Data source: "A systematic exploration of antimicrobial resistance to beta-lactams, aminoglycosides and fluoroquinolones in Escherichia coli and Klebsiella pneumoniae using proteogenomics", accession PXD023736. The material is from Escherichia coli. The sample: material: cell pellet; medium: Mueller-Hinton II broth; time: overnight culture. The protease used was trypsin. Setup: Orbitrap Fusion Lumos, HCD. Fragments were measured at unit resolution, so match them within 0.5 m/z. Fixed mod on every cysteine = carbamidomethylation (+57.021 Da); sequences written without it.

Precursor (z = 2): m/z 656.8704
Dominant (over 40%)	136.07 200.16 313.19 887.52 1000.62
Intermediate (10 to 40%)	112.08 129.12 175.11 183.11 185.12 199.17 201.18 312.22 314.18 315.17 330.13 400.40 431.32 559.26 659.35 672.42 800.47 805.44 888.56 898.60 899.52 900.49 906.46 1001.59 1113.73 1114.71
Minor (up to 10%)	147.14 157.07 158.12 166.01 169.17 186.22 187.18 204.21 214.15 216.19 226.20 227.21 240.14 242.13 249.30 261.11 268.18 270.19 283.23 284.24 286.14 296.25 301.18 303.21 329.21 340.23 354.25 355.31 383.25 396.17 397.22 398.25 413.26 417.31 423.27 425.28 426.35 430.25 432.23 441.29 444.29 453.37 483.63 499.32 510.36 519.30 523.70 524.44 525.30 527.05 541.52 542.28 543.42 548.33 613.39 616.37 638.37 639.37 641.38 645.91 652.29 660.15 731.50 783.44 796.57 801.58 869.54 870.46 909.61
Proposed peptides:
#1 AQLLSQIQQQR, 99%
Molecular formula: C55H97N19O18
Calculated monoisotopic mass: 1311.7259 Da
Matched intensity: 48%
Cleavages seen: 9 of 10
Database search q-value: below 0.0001
Organism: Escherichia coli
Precursor neutral mass: 1311.726 Da
Stretches of unproven order: A1-Q2
Peak assignments: {"y(1)-H2O": 157.07, "y(1)": 175.11, "b(2)-NH3": 183.11, "b(2)": 200.16, "y(2)-NH3": 286.14, "b(3)-NH3": 296.25, "y(2)": 303.21, "b(3)": 313.19, "a(4)": 398.25, "y(3)-H2O": 413.26, "b(4)": 426.35, "y(3)": 431.32, "y(3) isotope": 432.23, "y(7)++": 444.29, "y(4)-NH3": 542.28, "y(4)": 559.26, "b(6)": 641.38, "y(5)": 672.42, "y(6)-NH3": 783.44, "y(6)": 800.47, "y(6) isotope": 801.58, "y(7)-H2O": 869.54, "y(7)-NH3": 870.46, "y(7)": 887.52, "y(7) isotope": 888.56, "y(8)": 1000.62, "y(8) isotope": 1001.59, "y(9)": 1113.73, "y(9) isotope": 1114.71}